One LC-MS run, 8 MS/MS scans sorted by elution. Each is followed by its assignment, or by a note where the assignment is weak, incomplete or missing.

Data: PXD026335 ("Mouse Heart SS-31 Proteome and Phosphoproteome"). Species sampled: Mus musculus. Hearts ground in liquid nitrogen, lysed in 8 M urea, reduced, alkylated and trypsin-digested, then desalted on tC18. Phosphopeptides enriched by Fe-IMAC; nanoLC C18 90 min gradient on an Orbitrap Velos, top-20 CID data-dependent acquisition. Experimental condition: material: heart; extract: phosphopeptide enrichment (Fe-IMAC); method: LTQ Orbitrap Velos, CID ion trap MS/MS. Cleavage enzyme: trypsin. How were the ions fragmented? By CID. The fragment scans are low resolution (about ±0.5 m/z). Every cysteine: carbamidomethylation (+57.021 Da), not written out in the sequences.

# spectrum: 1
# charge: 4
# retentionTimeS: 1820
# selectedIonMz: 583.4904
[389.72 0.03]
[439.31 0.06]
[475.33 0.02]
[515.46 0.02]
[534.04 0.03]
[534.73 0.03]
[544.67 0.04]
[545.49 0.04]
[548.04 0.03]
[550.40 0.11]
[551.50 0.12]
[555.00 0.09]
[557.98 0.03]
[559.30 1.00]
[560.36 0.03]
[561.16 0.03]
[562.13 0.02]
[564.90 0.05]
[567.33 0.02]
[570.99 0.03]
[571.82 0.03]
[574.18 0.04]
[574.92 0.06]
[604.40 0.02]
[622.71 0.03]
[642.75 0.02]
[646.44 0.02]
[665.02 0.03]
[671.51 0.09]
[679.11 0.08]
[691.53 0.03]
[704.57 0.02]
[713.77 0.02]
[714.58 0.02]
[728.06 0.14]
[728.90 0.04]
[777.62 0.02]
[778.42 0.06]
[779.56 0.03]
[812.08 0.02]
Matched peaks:
p-H3PO4^4	559.30
b5-H3PO4	561.16
y4	604.40
y11^2	646.44
b11^2	671.51
b12-H3PO4^2	679.11
b12^2	728.06
Rank 1: [-17.0265]-QRSHS[+79.9663]HEDEDGIVSSEYHR
Estimated probability: 50%
Alternatives: [-17.0265]-QRS[+79.9663]HSHEDEDGIVSSEYHR (50%)
The doubt is over which residue is modified.
Measured neutral mass: 2329.932 Da

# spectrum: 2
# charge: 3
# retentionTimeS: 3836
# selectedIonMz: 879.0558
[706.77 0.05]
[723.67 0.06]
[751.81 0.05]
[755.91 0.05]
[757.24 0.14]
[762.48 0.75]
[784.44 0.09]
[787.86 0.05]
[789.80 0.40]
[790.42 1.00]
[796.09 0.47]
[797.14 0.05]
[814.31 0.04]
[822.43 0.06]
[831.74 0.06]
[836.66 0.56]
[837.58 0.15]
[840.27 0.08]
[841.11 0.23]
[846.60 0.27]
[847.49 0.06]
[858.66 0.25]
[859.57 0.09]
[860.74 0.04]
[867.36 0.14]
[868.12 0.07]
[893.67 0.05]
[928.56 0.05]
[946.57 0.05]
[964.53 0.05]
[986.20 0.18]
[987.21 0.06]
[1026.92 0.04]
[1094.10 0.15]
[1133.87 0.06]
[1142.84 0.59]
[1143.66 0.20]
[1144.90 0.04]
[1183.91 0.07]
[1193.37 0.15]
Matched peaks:
y20^3	762.48
b14-H3PO4^2	789.80
y21^3	796.09
y14^2	836.66
p-H3PO4^3	846.60
y8	858.66
y8 iso1	859.57
b9	964.53
y17^2	986.20
y19^2	1094.10
y20^2	1142.84
y21^2	1193.37
Rank 1: YSTPSEGEIPERYS[+79.9663]TPSGEALER
Estimated probability: 45%
Alternatives: YSTPSEGEIPERYST[+79.9663]PSGEALER (20%); YSTPSEGEIPERY[+79.9663]STPSGEALER (15%)
The doubt is over which residue is modified.
Measured neutral mass: 2634.146 Da

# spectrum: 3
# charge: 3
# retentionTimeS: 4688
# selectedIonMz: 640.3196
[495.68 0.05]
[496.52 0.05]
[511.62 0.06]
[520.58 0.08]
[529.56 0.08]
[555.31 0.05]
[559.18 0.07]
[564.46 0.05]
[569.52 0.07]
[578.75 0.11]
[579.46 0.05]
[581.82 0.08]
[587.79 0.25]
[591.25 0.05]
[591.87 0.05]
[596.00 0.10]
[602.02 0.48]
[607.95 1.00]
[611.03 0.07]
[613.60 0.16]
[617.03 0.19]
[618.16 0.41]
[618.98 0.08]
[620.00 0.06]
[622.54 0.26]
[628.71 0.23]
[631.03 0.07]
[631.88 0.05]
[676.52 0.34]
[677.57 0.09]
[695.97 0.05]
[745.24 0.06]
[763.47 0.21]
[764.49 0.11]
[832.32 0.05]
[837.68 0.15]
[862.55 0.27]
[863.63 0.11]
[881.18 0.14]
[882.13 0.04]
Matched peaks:
y10^2	569.52
b11^2	578.75
y5	579.46
y16^3	587.79
p-H3PO4^3	607.95
y17^3	617.03
y11^2	618.16
b12^2	622.54
y6	676.52
y6 iso1	677.57
y13-H3PO4^2	695.97
y7	763.47
y7 iso1	764.49
y15^2	837.68
y8	862.55
y8 iso1	863.63
y16^2	881.18
Rank 1: ASSGKSS[+79.9663]PFKVSPLSFGR
Estimated probability: 55%
Alternatives: ASSGKS[+79.9663]SPFKVSPLSFGR (30%); ASS[+79.9663]GKSSPFKVSPLSFGR (10%)
The doubt is over which residue is modified.
Measured neutral mass: 1917.937 Da

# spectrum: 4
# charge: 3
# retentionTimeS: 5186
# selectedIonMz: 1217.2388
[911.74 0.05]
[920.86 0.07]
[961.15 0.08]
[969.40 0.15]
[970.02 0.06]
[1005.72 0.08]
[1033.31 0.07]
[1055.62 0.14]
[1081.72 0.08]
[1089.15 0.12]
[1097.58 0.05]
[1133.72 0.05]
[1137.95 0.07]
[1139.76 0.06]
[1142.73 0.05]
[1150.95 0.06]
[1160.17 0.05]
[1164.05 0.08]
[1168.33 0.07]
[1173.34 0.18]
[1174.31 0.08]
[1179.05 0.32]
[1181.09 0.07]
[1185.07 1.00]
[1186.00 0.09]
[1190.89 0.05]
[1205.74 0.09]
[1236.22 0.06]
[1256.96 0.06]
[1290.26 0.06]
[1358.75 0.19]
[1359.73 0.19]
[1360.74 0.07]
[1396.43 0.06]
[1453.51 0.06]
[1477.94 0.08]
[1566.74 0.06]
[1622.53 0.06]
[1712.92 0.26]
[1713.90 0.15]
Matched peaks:
b16-H3PO4^2	920.86
b16^2	969.40
y9	1055.62
b20-H3PO4^2	1097.58
b10-H3PO4	1139.76
y10	1142.73
b21-H2O^2	1181.09
p-H3PO4^3	1185.07
b22-H3PO4^2	1205.74
y23^2	1256.96
y12	1358.75
y12 iso1	1359.73
b25^2	1396.43
y16	1712.92
y16 iso1	1713.90
Rank 1: KRNSLES[+79.9663]QDVLTNQEDGPSISESPVLNIENEK
Estimated probability: 35%
Alternatives: KRNS[+79.9663]LESQDVLTNQEDGPSISESPVLNIENEK (35%); KRNSLESQDVLT[+79.9663]NQEDGPSISESPVLNIENEK (10%)
The doubt is over which residue is modified.
Measured neutral mass: 3648.695 Da

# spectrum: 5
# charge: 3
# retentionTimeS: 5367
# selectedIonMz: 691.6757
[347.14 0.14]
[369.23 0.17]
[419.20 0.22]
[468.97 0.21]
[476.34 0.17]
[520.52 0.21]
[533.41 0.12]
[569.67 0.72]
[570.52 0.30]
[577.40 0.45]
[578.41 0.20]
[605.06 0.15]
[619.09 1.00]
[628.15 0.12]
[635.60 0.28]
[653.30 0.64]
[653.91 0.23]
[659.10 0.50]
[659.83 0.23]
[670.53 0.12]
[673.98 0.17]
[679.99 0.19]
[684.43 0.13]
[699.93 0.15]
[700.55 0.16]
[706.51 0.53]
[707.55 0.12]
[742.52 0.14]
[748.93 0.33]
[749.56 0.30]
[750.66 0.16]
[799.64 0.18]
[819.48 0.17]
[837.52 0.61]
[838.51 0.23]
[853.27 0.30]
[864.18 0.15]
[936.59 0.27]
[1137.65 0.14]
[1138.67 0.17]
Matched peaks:
b3	369.23
y8^2	468.97
y4	476.34
b9-H3PO4^2	520.52
y9^2	533.41
b9^2	569.67
y5	577.40
y5 iso1	578.41
b10^2	619.09
b11-H3PO4^2	635.60
p-H3PO4^3	659.10
b11^2	684.43
b12-H3PO4^2	699.93
y6	706.51
y6 iso1	707.55
b6	742.52
b12^2	748.93
b13^2	799.64
y7-H2O	819.48
y7	837.52
y7 iso1	838.51
y14^2	853.27
b14^2	864.18
y8	936.59
b9	1137.65
Rank 1: LVRPLYS[+79.9663]VEVMETETAR
Estimated probability: 98%
Alternatives: none
Mass error: +1.9 ppm
Matched intensity: 69%
Measured neutral mass: 2072.005 Da

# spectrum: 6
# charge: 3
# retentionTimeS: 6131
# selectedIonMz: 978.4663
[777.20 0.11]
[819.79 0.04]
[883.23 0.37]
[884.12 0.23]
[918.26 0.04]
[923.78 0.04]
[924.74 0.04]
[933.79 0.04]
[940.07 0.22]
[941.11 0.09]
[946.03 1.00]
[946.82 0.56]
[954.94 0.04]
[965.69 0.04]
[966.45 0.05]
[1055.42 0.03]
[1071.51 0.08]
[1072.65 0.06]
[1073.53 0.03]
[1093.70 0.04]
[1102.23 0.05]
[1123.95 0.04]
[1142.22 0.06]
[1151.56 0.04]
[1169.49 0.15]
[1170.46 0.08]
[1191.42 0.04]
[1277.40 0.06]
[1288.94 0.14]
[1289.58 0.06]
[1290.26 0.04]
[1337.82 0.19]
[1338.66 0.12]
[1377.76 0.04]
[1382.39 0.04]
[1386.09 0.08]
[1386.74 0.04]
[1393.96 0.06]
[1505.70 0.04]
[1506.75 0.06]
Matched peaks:
y13^2	777.20
y15^2	883.23
p-H3PO4^3	946.03
b11-H3PO4	1071.51
b11-H3PO4 iso1	1072.65
b21^2	1142.22
b11-H2O	1151.56
b11	1169.49
b11 iso1	1170.46
y23^2	1277.40
b24-H3PO4^2	1288.94
b24^2	1337.82
Rank 1: RGS[+79.9663]GDTSSLIDPDTSLSELRDIYDLK
Estimated probability: 60%
Alternatives: RGSGDTS[+79.9663]SLIDPDTSLSELRDIYDLK (10%); RGSGDTSS[+79.9663]LIDPDTSLSELRDIYDLK (10%); RGSGDT[+79.9663]SSLIDPDTSLSELRDIYDLK (5%)
The doubt is over which residue is modified.
Measured neutral mass: 2932.377 Da

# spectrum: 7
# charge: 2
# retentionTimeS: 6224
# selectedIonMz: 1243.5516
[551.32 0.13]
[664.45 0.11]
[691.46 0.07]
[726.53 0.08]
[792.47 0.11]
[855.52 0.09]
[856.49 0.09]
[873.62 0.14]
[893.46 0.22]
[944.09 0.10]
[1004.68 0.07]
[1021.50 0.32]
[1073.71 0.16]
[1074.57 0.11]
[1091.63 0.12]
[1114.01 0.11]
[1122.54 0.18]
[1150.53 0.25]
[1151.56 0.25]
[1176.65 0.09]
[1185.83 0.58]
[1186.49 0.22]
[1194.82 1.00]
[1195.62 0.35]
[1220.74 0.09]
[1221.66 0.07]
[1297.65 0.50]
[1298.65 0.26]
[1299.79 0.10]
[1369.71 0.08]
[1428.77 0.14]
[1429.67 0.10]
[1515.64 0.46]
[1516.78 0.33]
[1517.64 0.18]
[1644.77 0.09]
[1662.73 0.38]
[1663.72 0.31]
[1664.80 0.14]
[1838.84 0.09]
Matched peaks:
y4	551.32
y5	664.45
y6	792.47
y7	893.46
y8-NH3	1004.68
y8	1021.50
y19-H3PO4^2	1073.71
y19^2	1122.54
y9	1150.53
p-H3PO4^2	1194.82
y10	1297.65
y10 iso1	1298.65
y11	1428.77
y11 iso1	1429.67
y12	1515.64
y12 iso1	1516.78
y13-H2O	1644.77
y13	1662.73
y13 iso1	1663.72
Rank 1: IEGGSS[+79.9663]NVFSMFEQTQIQEFK
Estimated probability: 50%
Alternatives: IEGGS[+79.9663]SNVFSMFEQTQIQEFK (45%)
The doubt is over which residue is modified.
Measured neutral mass: 2485.089 Da

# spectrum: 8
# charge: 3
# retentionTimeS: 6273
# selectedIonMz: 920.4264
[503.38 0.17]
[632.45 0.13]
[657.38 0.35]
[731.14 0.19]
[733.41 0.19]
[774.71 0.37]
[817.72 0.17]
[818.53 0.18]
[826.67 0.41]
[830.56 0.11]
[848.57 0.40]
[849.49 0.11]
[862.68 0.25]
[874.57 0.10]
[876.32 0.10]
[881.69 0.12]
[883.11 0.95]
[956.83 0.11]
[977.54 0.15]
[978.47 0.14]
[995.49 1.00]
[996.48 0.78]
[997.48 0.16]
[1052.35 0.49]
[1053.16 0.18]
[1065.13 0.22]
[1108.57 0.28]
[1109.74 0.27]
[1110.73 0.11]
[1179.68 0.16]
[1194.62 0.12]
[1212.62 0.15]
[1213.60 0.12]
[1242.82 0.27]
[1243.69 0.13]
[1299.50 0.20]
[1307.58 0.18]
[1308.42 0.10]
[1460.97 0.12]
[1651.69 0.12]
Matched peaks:
y4	503.38
y5	632.45
b6	657.38
y13^2	731.14
y6	733.41
y14^2	774.71
b16-H2O^2 or y15^2	817.72
b16^2	826.67
y7-H2O	830.56
y7	848.57
y7 iso1	849.49
b18^2	956.83
y8-H2O	977.54
y8	995.49
y19^2	1052.35
y9	1108.57
y10	1179.68
b11-H2O	1194.62
b11	1212.62
b11 iso1	1213.60
b23^2	1242.82
b12	1299.50
y13	1460.97
b16	1651.69
Rank 1: SSS[+79.9663]LSDPLEESSPIAAIFDTENLEK
Estimated probability: 40%
Alternatives: SS[+79.9663]SLSDPLEESSPIAAIFDTENLEK (35%); SSSLS[+79.9663]DPLEESSPIAAIFDTENLEK (15%); S[+79.9663]SSLSDPLEESSPIAAIFDTENLEK (5%)
The doubt is over which residue is modified.
Measured neutral mass: 2758.257 Da